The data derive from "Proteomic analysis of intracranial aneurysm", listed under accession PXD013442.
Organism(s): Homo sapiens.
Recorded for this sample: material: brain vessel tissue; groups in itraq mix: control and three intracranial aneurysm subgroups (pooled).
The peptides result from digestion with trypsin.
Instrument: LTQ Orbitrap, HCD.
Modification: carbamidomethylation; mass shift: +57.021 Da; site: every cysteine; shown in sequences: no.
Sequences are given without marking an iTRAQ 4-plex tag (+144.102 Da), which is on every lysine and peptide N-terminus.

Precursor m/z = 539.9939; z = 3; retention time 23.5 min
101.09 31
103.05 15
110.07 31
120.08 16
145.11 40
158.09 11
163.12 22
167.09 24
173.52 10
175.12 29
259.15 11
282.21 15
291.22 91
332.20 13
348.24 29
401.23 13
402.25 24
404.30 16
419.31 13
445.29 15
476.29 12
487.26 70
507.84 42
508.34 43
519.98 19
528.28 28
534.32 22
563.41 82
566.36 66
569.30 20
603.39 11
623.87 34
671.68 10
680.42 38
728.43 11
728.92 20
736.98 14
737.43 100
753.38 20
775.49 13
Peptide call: NLDISRPDKK
Probability correct: 0.99
Modified residues: only the fixed ones
Calculated monoisotopic mass: 1616.9575 Da
Precursor mass error: +1.4 ppm
Share of listed intensity explained: 44%
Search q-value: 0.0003
Protein: Dolichyl-diphosphooligosaccharide--protein glycosyltransferase subunit STT3A (STT3A, P46977)
Taxon: Homo sapiens
Residues whose order the peaks leave open: I4-R6, P7-D8
Peak labels:
y1 291.22
y2 563.41
y2++ 282.21
y4 775.49
y7++ 566.36
y8++ 623.87
y9++ 680.42
b1 259.15
b3 487.26
b8++ 528.28
precursor-NH3+++ 534.32
intact tag 145.11